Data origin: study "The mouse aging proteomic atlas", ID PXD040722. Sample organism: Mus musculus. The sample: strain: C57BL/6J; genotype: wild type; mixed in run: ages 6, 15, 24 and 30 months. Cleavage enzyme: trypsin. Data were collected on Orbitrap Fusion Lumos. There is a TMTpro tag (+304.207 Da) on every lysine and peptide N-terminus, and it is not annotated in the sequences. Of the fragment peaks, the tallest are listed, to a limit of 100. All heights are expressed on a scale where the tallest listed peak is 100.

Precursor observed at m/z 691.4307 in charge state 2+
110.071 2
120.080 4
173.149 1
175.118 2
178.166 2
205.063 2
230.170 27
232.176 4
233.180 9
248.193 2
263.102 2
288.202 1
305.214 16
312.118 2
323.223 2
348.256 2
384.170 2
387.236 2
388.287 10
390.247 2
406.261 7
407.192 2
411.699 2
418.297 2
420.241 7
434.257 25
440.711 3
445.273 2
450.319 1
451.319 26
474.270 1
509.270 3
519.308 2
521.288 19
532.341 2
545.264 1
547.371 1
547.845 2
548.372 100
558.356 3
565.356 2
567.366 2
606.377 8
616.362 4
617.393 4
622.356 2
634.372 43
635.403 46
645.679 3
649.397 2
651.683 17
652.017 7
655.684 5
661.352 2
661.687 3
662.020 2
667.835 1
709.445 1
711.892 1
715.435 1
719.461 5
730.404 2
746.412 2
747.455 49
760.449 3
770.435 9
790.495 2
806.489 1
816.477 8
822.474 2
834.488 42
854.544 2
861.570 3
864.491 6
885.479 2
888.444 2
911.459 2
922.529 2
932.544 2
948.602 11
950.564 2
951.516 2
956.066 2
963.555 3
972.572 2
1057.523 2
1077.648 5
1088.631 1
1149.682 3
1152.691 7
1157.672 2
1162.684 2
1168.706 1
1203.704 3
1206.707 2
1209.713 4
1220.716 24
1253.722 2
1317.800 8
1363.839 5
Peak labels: 451.32 y1 | 548.37 y2 | 635.40 y3 | 861.57 y5 | 948.60 y6 | 434.26 b1 | 521.29 b2 | 634.37 b3 | 747.46 b4 | 834.49 b5 | 617.39 y3-H2O | 616.36 b3-H2O | 816.48 b5-H2O | 406.26 a1 | 606.38 a3 | 719.46 a4 | 806.49 a5 | 305.21 cleaved tag
Proposed peptides:
- ESLISPK	0.85
- ESIISPK	0.10
Monoisotopic mass: 1380.8474 Da; Error: -0.4 ppm; Share of listed intensity explained: 59%; Cleavages seen: 6 of 6; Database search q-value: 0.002